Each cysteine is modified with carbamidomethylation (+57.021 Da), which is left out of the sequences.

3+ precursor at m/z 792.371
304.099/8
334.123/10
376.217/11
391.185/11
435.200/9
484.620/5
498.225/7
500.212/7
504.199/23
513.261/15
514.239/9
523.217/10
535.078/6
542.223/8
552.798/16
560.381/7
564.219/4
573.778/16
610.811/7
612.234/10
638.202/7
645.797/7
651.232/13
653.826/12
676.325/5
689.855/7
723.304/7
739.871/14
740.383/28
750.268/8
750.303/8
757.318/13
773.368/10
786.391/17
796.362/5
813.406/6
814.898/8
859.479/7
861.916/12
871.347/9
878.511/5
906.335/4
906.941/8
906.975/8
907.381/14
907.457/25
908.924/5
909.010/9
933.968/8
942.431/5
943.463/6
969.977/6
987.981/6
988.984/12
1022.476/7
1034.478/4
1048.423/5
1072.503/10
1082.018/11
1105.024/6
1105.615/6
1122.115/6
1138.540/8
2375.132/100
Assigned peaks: 552.798 (y9++) | 739.871 (y13++) | 653.826 (y11++) | 1072.503 (y18-NH3++) | 750.303 (b6) | 1138.540 (y19++) | 987.981 (y16++) | 813.406 (y14++) | 878.511 (y7) | 564.219 (b5)
Suggested sequence: VDGEYWFTASDPEYDKIAIR - 0.90
Mods: none | Formula: C109H155N25O35 | Theoretical neutral mass: 2374.1117 Da | Intensity explained: 13% | Neutral mass: 2374.091 Da

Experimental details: Proteins were cut into peptides with trypsin.